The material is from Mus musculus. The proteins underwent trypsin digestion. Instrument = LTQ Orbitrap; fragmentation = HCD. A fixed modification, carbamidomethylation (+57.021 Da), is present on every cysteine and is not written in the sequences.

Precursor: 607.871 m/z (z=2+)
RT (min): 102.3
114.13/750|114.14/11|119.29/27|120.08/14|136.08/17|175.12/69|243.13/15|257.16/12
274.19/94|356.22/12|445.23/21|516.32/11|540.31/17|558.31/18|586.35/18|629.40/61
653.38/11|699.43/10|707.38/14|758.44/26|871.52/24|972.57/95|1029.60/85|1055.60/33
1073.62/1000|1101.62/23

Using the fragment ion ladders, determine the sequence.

Since the precursor at m/z 607.871 has charge 2+, its neutral mass is 1213.727 Da.

From the C-terminus, the y series, with water plus one proton (19.018) as its origin:
y1 175.12: +156.10 = R
y2 274.19: +99.07 = V
y4 516.32: +242.13 = a gap that fits E + L/I, or K + N (order open)
y5 629.40: +113.08 = L/I
y6 758.44: +129.04 = E
y7 871.52: +113.08 = L/I
y8 972.57: +101.05 = T
y9 1073.62: +101.05 = T
Intact peptide (MH+) less the final y ion: 141.11 = L/I with the terminal +28.03

The b ions, taken from the N-terminus, build up from a proton (1.007):
b(n) 586.35: +585.34 = a gap, not read here
b(n) 699.43: +113.08 = L/I

Reading, N- to C-terminus: [Dimethyl]-LTTLEL(242.13 Da)VR (unresolved stretches are given as masses). L = Leu or Ile.

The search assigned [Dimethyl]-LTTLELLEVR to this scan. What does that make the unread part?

The gap of 242.13 is LE, calculated 242.127.
The whole peptide comes to 1213.728 Da, against 1213.727 measured.

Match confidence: 90%
Ion assignments:
- 175.12: y1
- 274.19: y2
- 516.32: y4
- 629.40: y5
- 758.44: y6
- 871.52: y7
- 972.57: y8
- 1073.62: y9
- 586.35: b5
- 699.43: b6
- 257.16: y2-NH3
- 1055.60: y9-H2O
- 114.13: a1
- 243.13: int(LE)
- 356.22: int(LEL)
- 445.23: int(TTLE)